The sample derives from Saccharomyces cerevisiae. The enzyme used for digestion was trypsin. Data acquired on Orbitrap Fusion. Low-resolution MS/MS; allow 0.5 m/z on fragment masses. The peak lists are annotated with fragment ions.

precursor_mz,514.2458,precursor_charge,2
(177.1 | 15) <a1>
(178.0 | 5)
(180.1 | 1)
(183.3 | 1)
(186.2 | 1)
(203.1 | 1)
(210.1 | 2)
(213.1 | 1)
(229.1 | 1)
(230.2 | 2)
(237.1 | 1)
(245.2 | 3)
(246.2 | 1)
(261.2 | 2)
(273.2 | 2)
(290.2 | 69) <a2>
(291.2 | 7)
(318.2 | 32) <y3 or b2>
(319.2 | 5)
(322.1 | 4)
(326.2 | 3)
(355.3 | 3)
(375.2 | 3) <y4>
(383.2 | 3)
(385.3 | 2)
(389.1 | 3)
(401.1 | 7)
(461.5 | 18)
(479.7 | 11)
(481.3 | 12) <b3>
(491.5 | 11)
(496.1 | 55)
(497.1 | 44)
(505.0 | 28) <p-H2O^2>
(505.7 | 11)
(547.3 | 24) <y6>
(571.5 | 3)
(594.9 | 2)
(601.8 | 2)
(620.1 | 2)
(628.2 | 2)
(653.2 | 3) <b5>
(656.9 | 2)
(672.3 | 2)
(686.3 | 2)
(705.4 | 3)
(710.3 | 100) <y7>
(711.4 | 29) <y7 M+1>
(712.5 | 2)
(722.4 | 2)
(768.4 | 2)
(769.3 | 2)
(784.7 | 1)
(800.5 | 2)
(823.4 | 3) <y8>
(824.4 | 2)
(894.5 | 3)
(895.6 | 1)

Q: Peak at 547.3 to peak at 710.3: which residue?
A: A gap of 163.0 fits tyrosine (Y), residue mass 163.1.

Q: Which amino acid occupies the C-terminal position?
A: It is lysine (K).

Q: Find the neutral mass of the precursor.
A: 1026.477 Da = 2 × (m/z − 1.00728).

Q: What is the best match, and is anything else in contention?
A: (+57.02)-FLYGDGNGK, 90%

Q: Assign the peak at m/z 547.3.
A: That peak, m/z 547.3, is y6: the last 6 residues (GDGNGK), charge 1+.

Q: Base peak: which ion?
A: mz=710.3; ion=y7; description=the last 7 residues (YGDGNGK), charge 1+